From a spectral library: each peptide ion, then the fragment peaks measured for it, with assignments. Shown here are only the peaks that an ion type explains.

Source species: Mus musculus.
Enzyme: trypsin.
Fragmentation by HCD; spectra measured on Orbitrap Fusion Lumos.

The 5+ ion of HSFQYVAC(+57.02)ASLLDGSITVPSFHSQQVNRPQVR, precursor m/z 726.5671
173.128	56 (internal SL-28),
201.123	45 (internal SL),
225.098	17 (b2),
229.118	20 (internal LD),
232.075	32 (internal AC(+57.02)),
260.088	34 (internal DGS),
301.097	55 (internal C(+57.02)AS-18),
319.107	18 (internal C(+57.02)AS),
332.148	19 (b5^2),
373.172	29 (b6-17^2),
381.682	56 (b6^2),
417.201	58 (b7^2),
497.216	34 (b8^2),
500.226	65 (b4),
532.735	21 (b9^2),
560.630	141 (y14^3),
567.246	58 (b10-18^2),
576.251	27 (b10^2),
593.652	33 (y15^3),
606.335	19 (y10^2),
623.788	30 (b11-18^2),
663.289	147 (b5),
665.030	20 (y17^3),
665.364	28 (y17^3 iso1),
674.864	29 (y11^2),
713.047	25 (y19^3),
751.390	25 (y20^3),
751.724	41 (y20^3 iso1),
762.357	169 (b6),
789.084	21 (y21^3),
791.913	35 (y13^2),
831.930	38 (y14-17^2),
833.395	172 (b7),
840.439	1000 (y14^2),
889.975	131 (y15^2),
940.498	390 (y16^2),
993.426	53 (b8),
997.041	70 (y17^2),
997.542	98 (y17^2 iso1),
1040.555	31 (y18^2),
1064.464	49 (b9),
1069.067	92 (y19^2),
1126.580	100 (y20^2),
1133.483	151 (b10-18),
1151.494	71 (b10),
1183.121	32 (y21^2),
1246.567	29 (b11-18),
1264.578	39 (b11)
Chance of being right: 99%

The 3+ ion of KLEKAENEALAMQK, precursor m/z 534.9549
147.112	452 (y1),
257.160	305 (y2-18),
258.145	358 (y2-17),
406.212	488 (y3),
471.746	404 (b8^2),
477.250	1000 (y4),
529.282	875 (parent-17^3),
590.332	992 (y5),
661.368	751 (y6),
672.337	418 (y12-18^2),
737.881	752 (y13^2),
1104.539	349 (y10)
Chance of being right: 99%

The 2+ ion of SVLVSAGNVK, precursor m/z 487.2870
129.102	164 (y1-18),
130.086	24 (y1-17),
147.113	72 (y1),
159.113	840 (a2),
185.165	260 (internal VL-28),
187.108	551 (b2),
213.160	122 (internal VL),
246.181	43 (y2),
300.192	316 (b3),
330.141	53 (internal SAGN),
343.198	19 (y3-17),
360.223	24 (y3),
399.260	21 (b4),
400.220	22 (y4-17),
417.245	122 (y4),
557.304	24 (y6-18),
558.288	22 (y6-17),
575.315	1000 (y6),
656.372	28 (y7-18),
674.383	567 (y7),
769.456	19 (y8-18),
787.467	654 (y8)
Chance of being right: 99%

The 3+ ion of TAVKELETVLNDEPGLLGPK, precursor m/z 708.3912
173.092	83 (b2),
228.134	80 (internal LN),
230.077	58 (internal ND),
301.187	215 (y3),
341.218	104 (y7^2),
343.160	72 (internal LND),
359.119	59 (internal NDE),
414.271	78 (y4),
427.734	83 (b8-18^2),
436.740	89 (b8^2),
477.268	78 (b9-18^2),
529.297	44 (b5),
584.377	57 (y6),
642.381	87 (b6),
681.429	1000 (y7),
771.424	147 (b7),
792.461	60 (y8-18),
810.471	225 (y8),
854.460	308 (b8-18),
872.471	377 (b8),
925.499	349 (y9),
953.531	165 (b9-18),
971.540	396 (b9),
1022.516	113 (y10-17),
1039.541	585 (y10),
1084.621	65 (b10),
1135.597	91 (y11-17),
1152.622	227 (y11)
Chance of being right: 99%

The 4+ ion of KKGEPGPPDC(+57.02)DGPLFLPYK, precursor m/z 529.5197
183.149	84 (internal PL-28),
204.118	47 (y3^2),
211.144	70 (internal PL),
213.087	69 (internal PD),
233.128	172 (internal PY-28),
233.165	87 (internal LF-28),
261.123	97 (internal PY),
261.159	65 (internal LF),
262.151	99 (b5-17^2),
299.172	47 (b6^2),
310.176	152 (y2),
339.184	52 (b7-17^2),
347.697	150 (b7^2),
358.212	70 (internal PLF),
389.218	49 (y3-18),
407.228	1000 (y3),
439.262	135 (y7^2),
443.261	90 (b4),
453.737	123 (b9^2),
464.213	78 (internal PGPPD),
520.312	294 (y4),
533.751	60 (b10^2),
540.313	56 (b5),
579.323	52 (b6-18),
591.266	80 (b11^2),
597.334	182 (b6),
610.771	128 (b12-18^2),
619.776	618 (b12^2),
667.381	596 (y5),
668.306	72 (b13^2),
702.340	50 (y12-18^2),
711.345	99 (y12^2),
715.843	110 (b14-18^2),
724.844	218 (b14^2),
780.464	236 (y6),
789.370	79 (b15-18^2),
798.380	118 (b15^2),
877.516	157 (y7),
934.538	49 (y8)
Chance of being right: 99%

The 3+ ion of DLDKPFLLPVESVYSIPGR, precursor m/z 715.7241
169.133	120 (internal PV-28),
175.119	47 (y1),
197.128	116 (internal PV),
201.123	65 (a2),
229.118	31 (b2),
244.128	20 (internal DK),
245.128	27 (internal PF),
312.166	77 (y3-17),
326.171	189 (internal PVE),
329.193	290 (y3),
358.213	45 (internal PFL),
413.203	55 (internal PVES),
439.255	18 (internal LPVE),
442.277	136 (y4),
471.296	49 (internal PFLL),
471.768	29 (b8^2),
520.294	69 (b9^2),
529.309	347 (y5),
569.828	25 (b10^2),
593.315	21 (y11-18^2),
602.322	66 (y11^2),
634.348	18 (b11^2),
668.861	27 (b12-18^2),
692.372	1000 (y6),
791.440	110 (y7),
811.435	24 (b7-18),
829.445	209 (b7),
878.473	244 (y8),
914.533	27 (a8),
924.522	31 (b8-18),
942.529	689 (b8),
989.505	38 (y9-18),
1007.515	261 (y9),
1039.583	18 (b9),
1106.582	65 (y10),
1138.649	73 (b10),
1185.621	18 (y11-18),
1203.635	144 (y11),
1267.688	31 (b11),
1336.714	116 (b12-18),
1354.726	47 (b12),
1453.790	22 (b13)
Chance of being right: 99%